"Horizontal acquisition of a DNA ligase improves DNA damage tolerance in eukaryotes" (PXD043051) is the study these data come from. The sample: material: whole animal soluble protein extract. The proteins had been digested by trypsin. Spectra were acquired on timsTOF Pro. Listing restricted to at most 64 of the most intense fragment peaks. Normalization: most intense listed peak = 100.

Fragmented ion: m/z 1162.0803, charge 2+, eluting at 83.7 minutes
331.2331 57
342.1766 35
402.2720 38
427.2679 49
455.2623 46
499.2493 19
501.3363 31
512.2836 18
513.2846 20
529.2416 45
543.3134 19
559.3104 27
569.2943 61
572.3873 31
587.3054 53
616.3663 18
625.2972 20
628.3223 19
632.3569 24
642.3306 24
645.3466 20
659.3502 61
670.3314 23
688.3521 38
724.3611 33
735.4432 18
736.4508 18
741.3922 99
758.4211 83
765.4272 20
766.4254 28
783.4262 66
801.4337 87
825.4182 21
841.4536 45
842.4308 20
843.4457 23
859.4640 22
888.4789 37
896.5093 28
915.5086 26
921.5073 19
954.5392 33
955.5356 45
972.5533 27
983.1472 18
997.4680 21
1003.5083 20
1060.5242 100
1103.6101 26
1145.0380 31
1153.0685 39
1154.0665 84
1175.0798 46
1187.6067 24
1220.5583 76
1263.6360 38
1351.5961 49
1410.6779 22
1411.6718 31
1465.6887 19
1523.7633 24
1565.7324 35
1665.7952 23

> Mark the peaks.
ion	m/z
y3	331.2331
b3	342.1766
y4	402.2720
a4	427.2679
b4	455.2623
y5	501.3363
b5	512.2836
y6	616.3663
b6-NH3	642.3306
b6	659.3502
b7-NH3	741.3922
b7	758.4211
b8-H2O	841.4536
b8-NH3	842.4308
b8	859.4640
y9	888.4789
b9-H2O	954.5392
b9-NH3	955.5356
b9	972.5533
y10	1003.5083
y11	1060.5242
precursor-H2O 2+	1153.0685
y12	1220.5583
b11	1263.6360
y13	1351.5961
y15	1565.7324

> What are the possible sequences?
LNNLGFVTLMC(+57.02)GDGTNDVAALK
Confidence in the match: confident
Could also be: none in contention

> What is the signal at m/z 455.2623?
Ion: b4. m/z: 455.2623. Corresponds to the first 4 residues (LNNL), charge 1+.

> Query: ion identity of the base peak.
Peak at m/z 1060.5242, assigned y11: the last 11 residues (GDGTNDVAALK), charge 1+.

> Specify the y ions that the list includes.
y3, y4, y5, y6, y9, y10, y11, y12, y13 and y15.